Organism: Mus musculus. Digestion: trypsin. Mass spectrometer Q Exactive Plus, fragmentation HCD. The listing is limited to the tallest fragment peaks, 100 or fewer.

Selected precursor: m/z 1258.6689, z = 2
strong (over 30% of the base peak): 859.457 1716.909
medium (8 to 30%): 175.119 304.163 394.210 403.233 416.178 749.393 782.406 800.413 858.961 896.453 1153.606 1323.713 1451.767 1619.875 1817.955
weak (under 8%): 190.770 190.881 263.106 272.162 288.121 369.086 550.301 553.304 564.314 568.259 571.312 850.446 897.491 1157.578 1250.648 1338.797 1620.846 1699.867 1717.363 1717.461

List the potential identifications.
{"GLLTGEQTPPAQGLGSLFQAFVER": "near certain, 99%"}

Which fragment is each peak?
y16 1716.909, y16²⁺+i 859.457, y16²⁺ 858.961, y17 1817.955, y12 1323.713, b8 800.413, b8-H2O 782.406, y6 749.393, int. PPAQ 394.210, y1 175.119, int. TGEQ 416.178, y15 1619.875, y10 1153.606, y13 1451.767, y3 403.233, y2 304.163, y7 896.453, y4 550.301, b17 1620.846, y16-NH3 1699.867, int. PPAQGL 564.314, b13 1250.648, int. LTG 272.162, b6 571.312, b6-H2O 553.304, y16-NH3²⁺ 850.446, int. TGE 288.121

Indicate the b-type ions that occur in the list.
b6, b8, b13 and b17.